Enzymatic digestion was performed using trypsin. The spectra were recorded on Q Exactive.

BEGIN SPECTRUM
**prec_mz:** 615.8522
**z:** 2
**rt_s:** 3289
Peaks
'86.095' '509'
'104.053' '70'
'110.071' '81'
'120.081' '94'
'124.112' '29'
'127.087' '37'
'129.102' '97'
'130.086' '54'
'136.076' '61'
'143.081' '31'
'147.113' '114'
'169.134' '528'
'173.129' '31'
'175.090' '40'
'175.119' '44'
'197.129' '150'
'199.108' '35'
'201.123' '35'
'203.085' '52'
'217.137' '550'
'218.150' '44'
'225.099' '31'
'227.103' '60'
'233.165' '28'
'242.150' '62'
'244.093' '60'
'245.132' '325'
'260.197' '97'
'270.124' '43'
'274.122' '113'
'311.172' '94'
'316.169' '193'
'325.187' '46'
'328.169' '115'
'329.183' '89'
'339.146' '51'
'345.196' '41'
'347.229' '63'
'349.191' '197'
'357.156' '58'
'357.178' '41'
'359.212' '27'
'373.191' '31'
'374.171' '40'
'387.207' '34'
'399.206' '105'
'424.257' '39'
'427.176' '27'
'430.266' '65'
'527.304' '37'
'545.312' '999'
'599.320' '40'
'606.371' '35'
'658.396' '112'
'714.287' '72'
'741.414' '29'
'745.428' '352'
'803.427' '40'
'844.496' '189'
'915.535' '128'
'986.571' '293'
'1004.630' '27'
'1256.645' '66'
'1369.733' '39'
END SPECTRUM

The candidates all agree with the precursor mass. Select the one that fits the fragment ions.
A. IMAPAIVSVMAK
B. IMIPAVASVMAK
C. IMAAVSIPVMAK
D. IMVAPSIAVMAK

Answer: C (IMAAVSIPVMAK).

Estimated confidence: high, 99%
Interpreted peaks: imm(L/I) = 86.095, imm(M) = 104.053, y1-H2O = 129.102, y1-NH3 = 130.086, AA internal = 143.081, y1 = 147.113, PV-CO internal = 169.134, MA-CO internal = 175.090, PV internal = 197.129, y2-NH3 = 201.123, MA internal = 203.085, a2 = 217.137, y2 = 218.150, AAV internal = 242.150, b2 = 245.132, MAA internal = 274.122, b3 = 316.169, PVM internal = 328.169, AAVS internal = 329.183, y3 = 349.191, a4 = 359.212, MAAV internal = 373.191, b4 = 387.207, PVMA internal = 399.206, y5 = 545.312, y6 = 658.396, y7 = 745.428, y8 = 844.496, y9 = 915.535, y10 = 986.571